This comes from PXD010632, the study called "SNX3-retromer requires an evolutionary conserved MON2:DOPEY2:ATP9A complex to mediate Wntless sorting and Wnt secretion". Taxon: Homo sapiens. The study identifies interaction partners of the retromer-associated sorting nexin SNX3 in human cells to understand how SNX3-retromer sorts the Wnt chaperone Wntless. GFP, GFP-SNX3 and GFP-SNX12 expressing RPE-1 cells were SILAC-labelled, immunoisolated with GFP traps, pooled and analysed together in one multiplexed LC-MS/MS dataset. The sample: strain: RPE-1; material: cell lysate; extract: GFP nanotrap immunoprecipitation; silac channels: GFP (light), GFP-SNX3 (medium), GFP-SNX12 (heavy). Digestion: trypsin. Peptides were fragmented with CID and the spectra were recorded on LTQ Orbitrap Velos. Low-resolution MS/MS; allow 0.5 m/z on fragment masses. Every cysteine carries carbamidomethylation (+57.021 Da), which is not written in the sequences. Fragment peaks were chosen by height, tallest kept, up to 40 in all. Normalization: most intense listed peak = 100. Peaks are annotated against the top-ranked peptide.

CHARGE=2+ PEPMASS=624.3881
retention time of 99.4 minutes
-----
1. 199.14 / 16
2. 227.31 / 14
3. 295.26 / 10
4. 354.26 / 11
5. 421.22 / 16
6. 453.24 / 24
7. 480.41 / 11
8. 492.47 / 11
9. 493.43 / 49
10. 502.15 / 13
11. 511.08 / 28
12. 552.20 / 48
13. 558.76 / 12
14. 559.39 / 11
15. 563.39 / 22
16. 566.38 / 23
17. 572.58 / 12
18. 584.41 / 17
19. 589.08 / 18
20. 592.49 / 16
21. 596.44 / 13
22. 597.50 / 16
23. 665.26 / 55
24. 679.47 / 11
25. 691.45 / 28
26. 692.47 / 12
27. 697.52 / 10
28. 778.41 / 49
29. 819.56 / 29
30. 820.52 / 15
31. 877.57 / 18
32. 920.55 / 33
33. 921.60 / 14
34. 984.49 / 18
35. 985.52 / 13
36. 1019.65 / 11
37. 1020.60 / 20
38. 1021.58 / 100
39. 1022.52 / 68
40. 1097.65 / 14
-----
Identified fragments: y4 at 563.39; y5 at 691.45; y6 at 819.56; y7 at 920.55; y8 at 1021.58; b2 at 227.31; b8 at 984.49; b9 at 1097.65; a2 at 199.14; y5 iso1 at 692.47; y6 iso1 at 820.52; y7 iso1 at 921.60; b8 iso1 at 985.52; y8 iso1 at 1022.52
Top hit: LITTQQWLIK[Label:2H(4)]
ID confidence: 0.99
Modifications: a SILAC label on K10
Molecular formula: C59H94[2H]4N14O15
Calculated mass: 1246.7587 Da
Precursor error: +2.3 ppm
Cleavages seen: 7 of 9
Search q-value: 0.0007
From protein: ATP synthase F(0) complex subunit a (MT-ATP6, P00846)
Position in protein: 42-51
Order taken from the database: W7-L8